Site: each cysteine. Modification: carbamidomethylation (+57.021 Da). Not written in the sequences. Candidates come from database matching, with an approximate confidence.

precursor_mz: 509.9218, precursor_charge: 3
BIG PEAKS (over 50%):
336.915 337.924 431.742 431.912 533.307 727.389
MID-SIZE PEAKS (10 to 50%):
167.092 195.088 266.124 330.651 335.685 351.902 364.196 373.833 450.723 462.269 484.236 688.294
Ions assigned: 266.124 GHA internal | 335.685 y6 2+ | 364.196 y7 2+ | 462.269 y4 | 533.307 y5 | 688.294 b7 | 727.389 y7
Top candidate: GGGNHQHIGHASTVR (0.90)
PTMs: none
Calculated mass: 1526.7451 Da
Precursor error: -1.0 ppm
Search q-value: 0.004
Precursor neutral mass: 1526.744 Da

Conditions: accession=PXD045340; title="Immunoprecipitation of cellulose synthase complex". Organism: Arabidopsis thaliana. Sample conditions: material: seedlings; genotype: expressing LTi6b-GFP; treatment: control bait LTi6b-GFP; time: 10 days old; extract: GFP-Trap immunoprecipitation, on-bead trypsin digest. Protein digestion was performed with trypsin. Spectra from Q Exactive, fragmentation method HCD.